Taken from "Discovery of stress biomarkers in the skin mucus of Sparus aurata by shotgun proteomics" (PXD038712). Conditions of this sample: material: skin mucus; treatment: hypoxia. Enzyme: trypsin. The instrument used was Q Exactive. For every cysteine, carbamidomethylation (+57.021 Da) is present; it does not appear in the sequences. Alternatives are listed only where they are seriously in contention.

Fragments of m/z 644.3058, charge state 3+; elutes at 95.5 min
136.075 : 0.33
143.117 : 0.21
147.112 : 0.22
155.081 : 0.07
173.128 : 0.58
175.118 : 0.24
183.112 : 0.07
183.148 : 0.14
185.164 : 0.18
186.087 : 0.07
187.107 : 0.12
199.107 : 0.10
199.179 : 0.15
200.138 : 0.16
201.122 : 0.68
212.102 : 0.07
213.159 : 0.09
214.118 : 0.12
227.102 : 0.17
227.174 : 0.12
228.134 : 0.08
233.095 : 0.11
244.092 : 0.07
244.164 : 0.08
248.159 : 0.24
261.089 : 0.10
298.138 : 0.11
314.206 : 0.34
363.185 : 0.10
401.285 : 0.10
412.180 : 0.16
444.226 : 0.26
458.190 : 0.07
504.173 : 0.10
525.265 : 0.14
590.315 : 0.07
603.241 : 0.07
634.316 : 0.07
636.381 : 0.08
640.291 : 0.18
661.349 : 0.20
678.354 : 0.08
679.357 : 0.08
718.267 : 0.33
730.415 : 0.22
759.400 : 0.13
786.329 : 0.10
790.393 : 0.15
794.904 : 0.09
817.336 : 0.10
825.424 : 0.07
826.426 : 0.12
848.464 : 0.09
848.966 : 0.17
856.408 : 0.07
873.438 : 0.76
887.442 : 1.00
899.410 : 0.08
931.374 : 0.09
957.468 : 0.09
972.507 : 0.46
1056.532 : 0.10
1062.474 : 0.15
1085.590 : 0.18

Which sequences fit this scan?
MEGADVDVNLPEANIDTK
Conf.: very strong

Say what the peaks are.
147.112 (y1) | 233.095 (a2) | 244.092 (int. GAD) | 248.159 (y2) | 261.089 (b2) | 298.138 (int. PEA) | 363.185 (y3) | 412.180 (int. PEAN) | 444.226 (y8^2+) | 504.173 (b5) | 525.265 (int. PEANI) | 590.315 (y5) | 603.241 (b6) | 640.291 (int. PEANID) | 661.349 (y6) | 718.267 (b7) | 790.393 (y7) | 817.336 (b8) | 887.442 (y8) | 931.374 (b9)

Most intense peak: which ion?
Ion: y8. m/z: 887.442. Corresponds to the last 8 residues (PEANIDTK), charge 1+.

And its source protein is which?
AHNAK nucleoprotein (AHNAK, A0A671VWS5), residues 1877 to 1894.

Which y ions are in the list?
y1, y2, y3, y5, y6, y7 and y8.

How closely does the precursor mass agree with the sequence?
m/z calculated: 644.3069. Resulting error: -1.8 ppm.